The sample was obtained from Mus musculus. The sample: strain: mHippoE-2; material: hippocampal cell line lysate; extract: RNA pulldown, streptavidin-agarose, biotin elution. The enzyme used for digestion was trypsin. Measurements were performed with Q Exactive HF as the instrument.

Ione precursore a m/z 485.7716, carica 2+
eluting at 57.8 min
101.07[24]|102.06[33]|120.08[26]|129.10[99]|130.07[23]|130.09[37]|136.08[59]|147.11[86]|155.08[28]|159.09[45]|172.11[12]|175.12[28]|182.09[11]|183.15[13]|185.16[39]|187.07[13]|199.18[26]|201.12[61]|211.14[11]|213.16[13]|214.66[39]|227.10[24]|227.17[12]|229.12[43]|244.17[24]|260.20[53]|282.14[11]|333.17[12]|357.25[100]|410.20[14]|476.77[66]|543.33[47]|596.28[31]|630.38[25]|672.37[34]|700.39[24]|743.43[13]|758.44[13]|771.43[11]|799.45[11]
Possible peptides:
  QAVEWPLK [confident, 99%]
Mods: none | Elemental formula: C46H71N11O12 | Monoisotopic mass: 969.5284 Da | Error: +0.3 ppm | Intensity explained: 65% | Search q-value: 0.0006 | From protein: ATPase family gene 2 protein homolog A (Afg2a, Q3UMC0) | Taxon: Mus musculus | Measured neutral mass: 969.529 Da
Peaks accounted for:
| m/z | ion |
|---|---|
| 357.25 | y_3 |
| 129.10 | y_1-18 |
| 147.11 | y_1 |
| 476.77 | precursor-18^2+ |
| 201.12 | internal VE-28 |
| 260.20 | y_2 |
| 543.33 | y_4 |
| 159.09 | imm(W) |
| 229.12 | internal VE |
| 130.09 | y_1-17 |
| 672.37 | y_5 |
| 102.06 | imm(E) |
| 596.28 | b_5-18 |
| 101.07 | a_1 |
| 410.20 | b_4-18 |
| 183.15 | internal PL-28 |
| 172.11 | a_2 |
| 771.43 | y_6 |
| 182.09 | b_2-18 |
| 282.14 | b_3-17 |
| 211.14 | internal PL |